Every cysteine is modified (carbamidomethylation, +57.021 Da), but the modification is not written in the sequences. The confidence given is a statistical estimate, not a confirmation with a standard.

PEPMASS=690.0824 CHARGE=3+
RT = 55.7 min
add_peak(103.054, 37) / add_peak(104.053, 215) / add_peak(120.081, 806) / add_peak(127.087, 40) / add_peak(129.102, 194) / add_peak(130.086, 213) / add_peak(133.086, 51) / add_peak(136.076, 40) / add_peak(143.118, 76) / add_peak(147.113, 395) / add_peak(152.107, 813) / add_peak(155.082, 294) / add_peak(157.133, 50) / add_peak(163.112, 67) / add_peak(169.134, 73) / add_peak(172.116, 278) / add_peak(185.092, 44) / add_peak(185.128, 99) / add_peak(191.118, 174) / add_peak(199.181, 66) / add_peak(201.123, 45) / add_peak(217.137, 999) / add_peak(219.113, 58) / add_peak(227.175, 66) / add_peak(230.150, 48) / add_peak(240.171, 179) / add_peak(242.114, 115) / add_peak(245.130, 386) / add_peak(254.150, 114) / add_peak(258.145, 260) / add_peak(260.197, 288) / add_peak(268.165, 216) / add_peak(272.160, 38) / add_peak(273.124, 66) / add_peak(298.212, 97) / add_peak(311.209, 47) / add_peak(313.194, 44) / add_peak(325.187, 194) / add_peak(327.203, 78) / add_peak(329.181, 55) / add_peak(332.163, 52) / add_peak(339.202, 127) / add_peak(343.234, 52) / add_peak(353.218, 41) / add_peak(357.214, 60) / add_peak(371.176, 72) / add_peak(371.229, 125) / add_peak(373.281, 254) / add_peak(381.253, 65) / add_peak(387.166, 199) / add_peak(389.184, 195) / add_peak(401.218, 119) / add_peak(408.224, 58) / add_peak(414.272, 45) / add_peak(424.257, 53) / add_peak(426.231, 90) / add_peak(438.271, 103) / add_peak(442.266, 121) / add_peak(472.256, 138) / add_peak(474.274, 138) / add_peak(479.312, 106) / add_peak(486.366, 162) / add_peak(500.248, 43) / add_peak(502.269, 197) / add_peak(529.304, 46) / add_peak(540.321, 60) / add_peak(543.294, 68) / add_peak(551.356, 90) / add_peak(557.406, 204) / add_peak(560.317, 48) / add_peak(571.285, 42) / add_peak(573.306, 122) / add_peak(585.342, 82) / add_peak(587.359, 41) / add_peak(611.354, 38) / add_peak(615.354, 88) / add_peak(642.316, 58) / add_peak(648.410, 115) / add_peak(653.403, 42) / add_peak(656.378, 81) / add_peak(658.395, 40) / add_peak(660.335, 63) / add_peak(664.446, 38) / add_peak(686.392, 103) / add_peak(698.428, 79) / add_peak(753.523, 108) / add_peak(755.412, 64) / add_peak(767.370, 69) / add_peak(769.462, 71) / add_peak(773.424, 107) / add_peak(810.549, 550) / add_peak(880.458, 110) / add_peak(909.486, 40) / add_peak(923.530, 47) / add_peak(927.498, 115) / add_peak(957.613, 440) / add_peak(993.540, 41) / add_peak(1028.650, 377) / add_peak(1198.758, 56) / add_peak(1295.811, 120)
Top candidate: MISGILASPGIAFGK[Crotonyl]ALLLK (confidence 99%)
Modified residues: crotonylation on K15
Mass error: +4.2 ppm
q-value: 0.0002
Protein: Phosphoenolpyruvate-protein phosphotransferase (ptsI, P08839)
Residues: 1-20
Taxon: Escherichia coli
Order not fixed by the main ion series: M1-I2
Assignments: 147.113 [y1] | 260.197 [y2] | 373.281 [y3] | 486.366 [y4] | 557.406 [y5] | 753.523 [y6] | 810.549 [y7] | 957.613 [y8] | 479.312 [y8 2+] | 1028.650 [y9] | 1198.758 [y11] | 1295.811 [y12] | 648.410 [y12 2+] | 245.130 [b2] | 332.163 [b3] | 389.184 [b4] | 502.269 [b5] | 615.354 [b6] | 686.392 [b7] | 773.424 [b8] | 927.498 [b10] | 129.102 [y1-H2O] | 130.086 [y1-NH3] | 371.176 [b4-H2O] | 755.412 [b8-H2O] | 909.486 [b10-H2O] | 217.137 [a2] | 474.274 [a5] | 587.359 [a6] | 658.395 [a7] | 127.087 [internal PG-CO] | 155.082 [internal PG] | 157.133 [internal LA-CO] | 185.092 [internal SP] | 185.128 [internal LA] | 191.118 [internal AF-CO] | 199.181 [internal IL-CO] | 201.123 [internal IS] | 219.113 [internal AF] | 227.175 [internal IL] | 240.171 [internal K[Crotonyl]A-CO] | 242.114 [internal SPG] | 254.150 [internal GK[Crotonyl]] | 258.145 [internal ISG] | 268.165 [internal K[Crotonyl]A] | 272.160 [internal LAS] | 298.212 [internal ILA] | 325.187 [internal GK[Crotonyl]A] | 339.202 [internal PGIA] | 371.229 [internal ISGI] | 381.253 [internal K[Crotonyl]AL] | 401.218 [internal FGK[Crotonyl]] | 438.271 [internal GK[Crotonyl]AL] | 472.256 [internal AFGK[Crotonyl]] | 543.294 [internal PGIAFG] | 104.053 [imm. M] | 120.081 [imm. F]

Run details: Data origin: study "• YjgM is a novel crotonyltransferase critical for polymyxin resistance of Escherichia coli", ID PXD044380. Sample: Escherichia coli. Recorded for this sample: material: whole-cell protein; genotype: wild type; extract: crotonyl-lysine peptide enrichment. The peptides result from digestion with trypsin. Data were collected with HCD fragmentation on Q Exactive.